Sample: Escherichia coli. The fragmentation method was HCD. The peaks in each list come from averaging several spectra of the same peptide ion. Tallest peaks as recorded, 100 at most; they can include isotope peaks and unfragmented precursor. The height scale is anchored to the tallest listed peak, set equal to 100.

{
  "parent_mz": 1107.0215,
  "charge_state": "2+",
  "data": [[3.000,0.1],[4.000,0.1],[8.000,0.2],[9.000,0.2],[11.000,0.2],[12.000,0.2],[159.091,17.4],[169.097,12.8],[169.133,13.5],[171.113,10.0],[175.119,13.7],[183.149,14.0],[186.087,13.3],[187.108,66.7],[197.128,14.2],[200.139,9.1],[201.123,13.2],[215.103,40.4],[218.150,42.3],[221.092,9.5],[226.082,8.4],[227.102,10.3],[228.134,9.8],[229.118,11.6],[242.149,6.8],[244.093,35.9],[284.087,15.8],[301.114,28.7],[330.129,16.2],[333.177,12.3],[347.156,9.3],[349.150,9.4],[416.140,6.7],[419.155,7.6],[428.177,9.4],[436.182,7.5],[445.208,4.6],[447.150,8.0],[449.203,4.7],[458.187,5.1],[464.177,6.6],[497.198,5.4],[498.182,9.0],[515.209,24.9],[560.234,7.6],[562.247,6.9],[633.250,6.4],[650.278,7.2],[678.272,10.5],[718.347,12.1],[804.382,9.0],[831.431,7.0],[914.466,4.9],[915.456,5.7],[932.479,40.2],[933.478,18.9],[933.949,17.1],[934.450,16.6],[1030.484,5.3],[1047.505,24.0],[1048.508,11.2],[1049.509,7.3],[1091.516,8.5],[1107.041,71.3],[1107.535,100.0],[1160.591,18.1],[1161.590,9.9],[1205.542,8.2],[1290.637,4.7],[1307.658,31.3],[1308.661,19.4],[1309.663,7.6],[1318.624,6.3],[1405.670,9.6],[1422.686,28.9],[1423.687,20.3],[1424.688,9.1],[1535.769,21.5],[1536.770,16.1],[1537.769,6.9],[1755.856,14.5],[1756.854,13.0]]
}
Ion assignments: y2 +AK (218.150), y3 +D (333.177), y5 +ND (562.247), y6 +R (718.347), y7 +L (831.431), y8 +T (932.479), y9 +D (1047.505), y10 +L (1160.591), y11 +F (1307.658), y12 +D (1422.686), y13 +L (1535.769), y15 +GY (1755.856), b2 +DV (215.103), b3 +D (330.129), b4 +Q (458.187), b5 +G (515.209), b6 +Y (678.272), y2-H2O (200.139), y2-NH3 (201.123), y8-H2O (914.466), y8-NH3 (915.456), y9-NH3 (1030.484), y11-NH3 (1290.637), y12-NH3 (1405.670), y16-NH3++ (933.949), b5-H2O (497.198), b5-NH3 (498.182), a2 (187.108), a6 (650.278), int. QG (186.087), int. GY (221.092), int. LD (229.118), int. DQ (244.093), int. DQG (301.114), int. QGY (349.150), int. NDDA (416.140), int. GYLD (449.203), int. DQGY (464.177), y8 iso1 (933.478), y16-NH3++ iso1 (934.450), y9 iso1 (1048.508), y9 iso2 (1049.509), y10 iso1 (1161.590), y11 iso1 (1308.661), y11 iso2 (1309.663), y12 iso1 (1423.687), y12 iso2 (1424.688), y13 iso1 (1536.770), y13 iso2 (1537.769), y15 iso1 (1756.854)
Best hit: DVDQGYLDFLDTLRNDDAK
Est. probability: 0.99
Molecular formula: C95H145N25O36; Explained intensity: 66%; From protein: Amidophosphoribosyltransferase (purF, P0AG16); Protein positions: 470-488